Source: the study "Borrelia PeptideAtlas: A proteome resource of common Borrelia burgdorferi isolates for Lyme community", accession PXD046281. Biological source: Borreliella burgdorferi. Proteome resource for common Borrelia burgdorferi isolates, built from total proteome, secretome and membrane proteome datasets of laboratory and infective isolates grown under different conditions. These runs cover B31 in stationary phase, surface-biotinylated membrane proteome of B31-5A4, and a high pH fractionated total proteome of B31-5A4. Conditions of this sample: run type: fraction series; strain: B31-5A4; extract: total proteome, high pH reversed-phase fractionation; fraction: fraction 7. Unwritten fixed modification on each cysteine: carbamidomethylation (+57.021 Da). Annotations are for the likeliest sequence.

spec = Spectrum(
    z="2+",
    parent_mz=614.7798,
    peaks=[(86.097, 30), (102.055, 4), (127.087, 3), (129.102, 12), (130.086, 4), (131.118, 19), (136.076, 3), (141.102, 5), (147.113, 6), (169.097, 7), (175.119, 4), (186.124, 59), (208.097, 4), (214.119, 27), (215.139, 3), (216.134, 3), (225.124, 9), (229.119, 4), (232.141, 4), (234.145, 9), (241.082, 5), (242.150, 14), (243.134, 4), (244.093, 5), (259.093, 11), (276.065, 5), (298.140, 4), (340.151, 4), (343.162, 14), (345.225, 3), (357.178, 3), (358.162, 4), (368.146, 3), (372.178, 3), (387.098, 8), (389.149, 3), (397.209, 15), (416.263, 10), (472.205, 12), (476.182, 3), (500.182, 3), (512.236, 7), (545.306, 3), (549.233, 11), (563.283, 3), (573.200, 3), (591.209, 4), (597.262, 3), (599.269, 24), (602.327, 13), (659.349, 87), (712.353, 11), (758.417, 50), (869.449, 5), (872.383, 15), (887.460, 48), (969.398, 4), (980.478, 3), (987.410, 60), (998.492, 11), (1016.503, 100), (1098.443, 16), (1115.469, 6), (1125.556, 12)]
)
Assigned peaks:
147.113 y1 +K
234.145 y2 +S
397.209 y3 +Y
512.236 y4 +D
599.269 y5 +S
712.353 y6 +L
872.383 y7 +C
987.410 y8 +D
1115.469 y9 +Q
242.150 b2 +LQ
357.178 b3 +D
129.102 y1-18
130.086 y1-17
216.134 y2-18
969.398 y8-18
1098.443 y9-17
549.233 y9-18^2
225.124 b2-17
340.151 b3-17
500.182 b4-17
389.149 internal DCL
476.182 internal DCLS
86.097 imm L/I
136.076 imm Y
Leading candidate: LQDCLSDYSK
Confidence: 99%
PTMs: only the fixed ones | Elemental formula: C51H81N13O20S | Theoretical neutral mass: 1227.5442 Da | Error: +0.7 ppm | Matched intensity: 32%